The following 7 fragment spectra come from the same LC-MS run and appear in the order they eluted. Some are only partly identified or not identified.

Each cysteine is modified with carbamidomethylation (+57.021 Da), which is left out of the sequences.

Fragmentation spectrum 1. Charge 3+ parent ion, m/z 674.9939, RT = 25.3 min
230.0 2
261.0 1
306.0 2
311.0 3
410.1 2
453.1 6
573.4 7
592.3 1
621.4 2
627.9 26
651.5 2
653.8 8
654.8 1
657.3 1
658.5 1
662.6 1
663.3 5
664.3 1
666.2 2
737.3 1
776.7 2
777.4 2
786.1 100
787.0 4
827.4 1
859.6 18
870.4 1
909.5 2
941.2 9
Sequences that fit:
1. AAYM[+15.9949]PMTTVQHIATTNEK, 90%
Modified residues: oxidation on M4 | Cleavages seen: 3 of 17 | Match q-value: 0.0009
Matched peaks:
786.1: y(14)++
627.9: y(16)+++
859.6: y(15)++
941.2: y(16)++
573.4: y(15)+++
453.1: b(4)

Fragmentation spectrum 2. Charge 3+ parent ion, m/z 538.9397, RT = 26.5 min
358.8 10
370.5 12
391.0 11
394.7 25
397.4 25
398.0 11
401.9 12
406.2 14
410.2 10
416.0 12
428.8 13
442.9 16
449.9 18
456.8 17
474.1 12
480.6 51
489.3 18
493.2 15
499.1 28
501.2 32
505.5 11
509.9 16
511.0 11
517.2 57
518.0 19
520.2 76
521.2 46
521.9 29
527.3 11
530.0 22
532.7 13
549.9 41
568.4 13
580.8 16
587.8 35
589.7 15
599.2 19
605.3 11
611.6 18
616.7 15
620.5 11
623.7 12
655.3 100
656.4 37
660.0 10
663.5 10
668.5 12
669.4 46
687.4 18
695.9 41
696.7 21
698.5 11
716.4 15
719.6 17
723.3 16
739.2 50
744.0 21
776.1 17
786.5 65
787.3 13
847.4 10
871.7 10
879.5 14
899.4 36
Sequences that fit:
1. HSYEAKLMPTFYK, 99%
Modified residues: none | Cleavages seen: 6 of 12 | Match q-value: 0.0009
Matched peaks:
655.3: y(5)
786.5: y(6)
517.2: b(4)
480.6: b(8)++
739.2: y(12)++
549.9: y(9)++
695.9: y(11)++
656.4: y(5) M+1
899.4: y(7)
518.0: b(4) M+1
716.4: b(6)
787.3: y(6) M+1
358.8: b(6)++

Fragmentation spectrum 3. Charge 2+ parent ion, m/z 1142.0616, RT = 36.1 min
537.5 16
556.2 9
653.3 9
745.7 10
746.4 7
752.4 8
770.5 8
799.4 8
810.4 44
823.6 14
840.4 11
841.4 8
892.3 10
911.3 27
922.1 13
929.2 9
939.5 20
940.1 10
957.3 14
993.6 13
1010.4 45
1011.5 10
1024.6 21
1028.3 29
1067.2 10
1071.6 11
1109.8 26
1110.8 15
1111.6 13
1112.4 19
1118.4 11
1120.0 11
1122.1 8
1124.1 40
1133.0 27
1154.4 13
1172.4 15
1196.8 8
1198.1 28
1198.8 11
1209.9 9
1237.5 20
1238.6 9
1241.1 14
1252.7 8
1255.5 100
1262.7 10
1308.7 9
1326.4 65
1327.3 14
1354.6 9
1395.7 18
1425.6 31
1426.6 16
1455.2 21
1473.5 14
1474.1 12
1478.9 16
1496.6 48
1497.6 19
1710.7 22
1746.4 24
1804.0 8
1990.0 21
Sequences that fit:
1. GSNAGWTLAVAGSSLTGTDGSVM[+15.9949]K, 99%
Modified residues: oxidation on M23 | Cleavages seen: 10 of 23 | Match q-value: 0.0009
Matched peaks:
1255.5: y(13)
1326.4: y(14)
1496.6: y(16)
1010.4: b(11)-H2O
810.4: y(8)
1425.6: y(15)
1028.3: b(11)
911.3: y(9)
1133.0: parent-H2O++
1710.7: y(18)
1024.6: y(10)
1990.0: b(22)
1237.5: y(13)-H2O
939.5: b(10)-H2O
1497.6: y(16) M+1
1426.6: y(15) M+1
1172.4: b(13)
1473.5: b(16)
957.3: b(10)
1327.3: y(14) M+1
1154.4: b(13)-H2O
840.4: b(9)-H2O
1354.6: b(15)-H2O
929.2: a(10)
556.2: b(6)-NH3
1238.6: y(13)-H2O M+1

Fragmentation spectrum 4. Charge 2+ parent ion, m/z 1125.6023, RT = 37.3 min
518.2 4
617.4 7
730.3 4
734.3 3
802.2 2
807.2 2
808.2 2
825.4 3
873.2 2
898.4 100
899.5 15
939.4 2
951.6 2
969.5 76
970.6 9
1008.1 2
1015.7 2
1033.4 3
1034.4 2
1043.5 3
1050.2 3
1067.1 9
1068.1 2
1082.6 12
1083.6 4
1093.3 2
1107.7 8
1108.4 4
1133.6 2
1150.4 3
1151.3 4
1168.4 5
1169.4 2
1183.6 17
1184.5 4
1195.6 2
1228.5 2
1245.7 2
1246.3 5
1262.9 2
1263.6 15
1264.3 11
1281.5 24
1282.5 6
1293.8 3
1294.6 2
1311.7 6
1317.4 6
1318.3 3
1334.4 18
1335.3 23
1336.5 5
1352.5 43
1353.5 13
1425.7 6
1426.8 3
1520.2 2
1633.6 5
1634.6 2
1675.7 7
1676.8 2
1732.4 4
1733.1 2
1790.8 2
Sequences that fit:
1. LAQFDSYNQTLAPAIVQATAK, 99%
Modified residues: none | Cleavages seen: 12 of 20 | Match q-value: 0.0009
Matched peaks:
898.4: y(9)
969.5: y(10)
1352.5: b(12)
1281.5: b(11)
1334.4: b(12)-H2O
1183.6: y(12)
899.5: y(9) M+1
1263.6: b(11)-H2O
1353.5: b(12) M+1
1082.6: y(11)
1264.3: b(11)-NH3
970.6: y(10) M+1
1675.7: y(16)
617.4: y(6)
1282.5: b(11) M+1
1311.7: y(13)
1425.7: y(14)
1633.6: b(15)
1168.4: b(10)
1151.3: b(10)-NH3
1184.5: y(12) M+1
518.2: y(5)
1083.6: y(11) M+1
730.3: y(7)
1150.4: b(10)-H2O
1426.8: y(14) M+1
1050.2: b(9)-NH3
1033.4: y(19)++
825.4: b(7)
1790.8: y(17)
1676.8: y(16) M+1
807.2: b(7)-H2O
939.4: b(8)
1634.6: b(15) M+1
1169.4: b(10) M+1

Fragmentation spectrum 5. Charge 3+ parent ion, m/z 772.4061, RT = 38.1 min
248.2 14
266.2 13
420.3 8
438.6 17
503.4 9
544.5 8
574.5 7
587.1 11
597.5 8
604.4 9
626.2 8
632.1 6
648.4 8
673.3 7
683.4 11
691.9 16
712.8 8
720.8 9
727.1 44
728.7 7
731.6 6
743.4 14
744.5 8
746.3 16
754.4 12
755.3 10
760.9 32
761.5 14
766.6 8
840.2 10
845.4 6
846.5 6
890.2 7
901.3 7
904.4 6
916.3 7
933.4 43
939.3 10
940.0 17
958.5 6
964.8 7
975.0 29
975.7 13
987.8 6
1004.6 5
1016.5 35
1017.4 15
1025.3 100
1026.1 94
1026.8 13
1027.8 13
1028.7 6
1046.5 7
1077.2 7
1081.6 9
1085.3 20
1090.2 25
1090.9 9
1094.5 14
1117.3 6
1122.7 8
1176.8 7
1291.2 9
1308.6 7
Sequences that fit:
1. HKTAAQAWLDFISNKTNQNK, 99%
Modified residues: none | Cleavages seen: 13 of 19 | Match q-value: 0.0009
Matched peaks:
1025.3: y(18)++
727.1: y(19)+++ or b(13)-NH3++
933.4: y(8)
1016.5: y(18)-H2O++
975.0: y(17)++
1085.3: b(19)++
940.0: y(16)++
691.9: b(12)++
248.2: b(2)-H2O
266.2: b(2)
840.2: y(14)++
503.4: y(4)
604.4: y(5)
420.3: b(4)-H2O
766.6: parent-H2O+++
597.5: y(10)++
1122.7: b(10)
1046.5: y(9)
1308.6: y(11)
846.5: y(7)
904.4: y(15)++

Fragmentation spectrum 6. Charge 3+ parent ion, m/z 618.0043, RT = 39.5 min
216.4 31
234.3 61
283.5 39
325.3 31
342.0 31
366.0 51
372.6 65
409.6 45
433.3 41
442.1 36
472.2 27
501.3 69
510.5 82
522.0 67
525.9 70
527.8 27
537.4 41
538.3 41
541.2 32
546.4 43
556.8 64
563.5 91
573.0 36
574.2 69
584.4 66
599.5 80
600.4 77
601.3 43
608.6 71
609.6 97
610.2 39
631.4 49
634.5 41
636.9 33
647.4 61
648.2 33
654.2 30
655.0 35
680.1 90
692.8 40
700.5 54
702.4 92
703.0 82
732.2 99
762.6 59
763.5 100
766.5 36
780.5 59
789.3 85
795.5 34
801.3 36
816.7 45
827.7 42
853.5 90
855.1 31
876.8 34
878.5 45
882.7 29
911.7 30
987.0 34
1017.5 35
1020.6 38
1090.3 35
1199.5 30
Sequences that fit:
1. AKVLELSDYAQAMTALK, 99%
Modified residues: none | Cleavages seen: 7 of 16 | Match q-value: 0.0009
Matched peaks:
563.5: y(5)
853.5: b(16)++
510.5: b(9)++
556.8: y(10)++
762.6: y(7)
634.5: y(6)
541.2: b(5)

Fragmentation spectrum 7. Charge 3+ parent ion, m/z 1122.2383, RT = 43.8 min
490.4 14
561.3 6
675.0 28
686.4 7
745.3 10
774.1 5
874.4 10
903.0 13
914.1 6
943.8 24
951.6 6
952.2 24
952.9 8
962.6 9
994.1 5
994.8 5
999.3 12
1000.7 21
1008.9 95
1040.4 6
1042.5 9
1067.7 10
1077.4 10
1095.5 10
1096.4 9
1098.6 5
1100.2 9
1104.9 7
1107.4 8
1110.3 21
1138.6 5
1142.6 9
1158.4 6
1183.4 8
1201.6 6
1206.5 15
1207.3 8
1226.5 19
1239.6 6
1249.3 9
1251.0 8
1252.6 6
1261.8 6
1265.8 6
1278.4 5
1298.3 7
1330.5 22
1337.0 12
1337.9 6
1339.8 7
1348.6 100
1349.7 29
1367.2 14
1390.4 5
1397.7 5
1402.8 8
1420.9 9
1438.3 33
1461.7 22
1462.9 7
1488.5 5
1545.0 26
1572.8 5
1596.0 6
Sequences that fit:
1. WADMVAAEKQLM[+15.9949]NDQGVIPIYQQASATLTR, 55%
2. WADM[+15.9949]VAAEKQLMNDQGVIPIYQQASATLTR, 30%
Localization is not certain.
Matched peaks (best match):
1348.6: y(12)
1008.9: b(18)++
1438.3: b(26)++
1349.7: y(12) M+1
675.0: y(12)++
952.2: b(17)++
1461.7: y(13)
1226.5: b(11)-NH3
490.4: y(4)
903.0: b(16)++
745.3: b(7)
874.4: b(8) or b(15)++
1402.8: b(25)++
1462.9: y(13) M+1
561.3: y(5)
1596.0: b(29)++
1138.6: y(10)
1390.4: b(12)

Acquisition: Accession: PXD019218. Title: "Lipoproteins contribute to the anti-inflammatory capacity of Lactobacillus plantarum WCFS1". The sample was obtained from Lactiplantibacillus plantarum WCFS1. Conditions of this sample: strain: WCFS1; material: culture supernatant proteins; medium: chemically defined medium; extract: TCA precipitation, SDS-PAGE gel slices; genotype: lgt deletion mutant; fraction: gel slice 5. Digested with trypsin. Spectra were recorded on LTQ Orbitrap using CID fragmentation. Fragment tolerance: 0.5 m/z.